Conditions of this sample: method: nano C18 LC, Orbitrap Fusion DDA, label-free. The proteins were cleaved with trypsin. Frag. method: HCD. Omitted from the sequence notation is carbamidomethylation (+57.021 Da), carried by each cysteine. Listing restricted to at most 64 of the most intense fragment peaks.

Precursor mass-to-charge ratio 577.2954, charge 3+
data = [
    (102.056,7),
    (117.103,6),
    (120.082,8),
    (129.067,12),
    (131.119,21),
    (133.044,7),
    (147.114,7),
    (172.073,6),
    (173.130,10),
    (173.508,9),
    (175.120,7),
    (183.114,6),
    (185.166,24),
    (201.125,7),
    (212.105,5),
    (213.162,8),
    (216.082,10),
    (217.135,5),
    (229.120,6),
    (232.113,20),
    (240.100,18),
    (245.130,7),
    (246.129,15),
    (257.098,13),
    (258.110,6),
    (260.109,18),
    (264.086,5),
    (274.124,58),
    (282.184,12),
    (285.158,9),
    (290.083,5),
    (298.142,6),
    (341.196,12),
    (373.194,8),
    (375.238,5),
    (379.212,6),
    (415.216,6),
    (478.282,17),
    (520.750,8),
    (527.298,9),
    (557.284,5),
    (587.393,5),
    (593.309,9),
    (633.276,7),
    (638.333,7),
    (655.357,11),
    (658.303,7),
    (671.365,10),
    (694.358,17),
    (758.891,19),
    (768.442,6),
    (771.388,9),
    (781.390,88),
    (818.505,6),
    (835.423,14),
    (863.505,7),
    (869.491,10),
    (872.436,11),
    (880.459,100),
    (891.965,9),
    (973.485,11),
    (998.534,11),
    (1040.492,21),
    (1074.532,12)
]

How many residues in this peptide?
15 residues in total.

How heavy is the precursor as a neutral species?
That works out to 1728.864 Da: (m/z − 1.00728) × 3.

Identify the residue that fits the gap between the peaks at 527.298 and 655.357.
Here the gap is 128.059, a match for glutamine (Q) with its residue mass of 128.059.

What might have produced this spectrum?
VCEPFVETIQSVHGK
Conf.: 0.99

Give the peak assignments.
232.113: a2; 260.109: b2; 341.196: y3; 655.357: y6; 998.534: y9; 869.491: y8; 671.365: y12++; 527.298: y5; 120.082: imm F; 133.044: imm C(cam); 633.276: b5; 147.114: y1; 638.333: y6-NH3; 102.056: imm E; 768.442: y7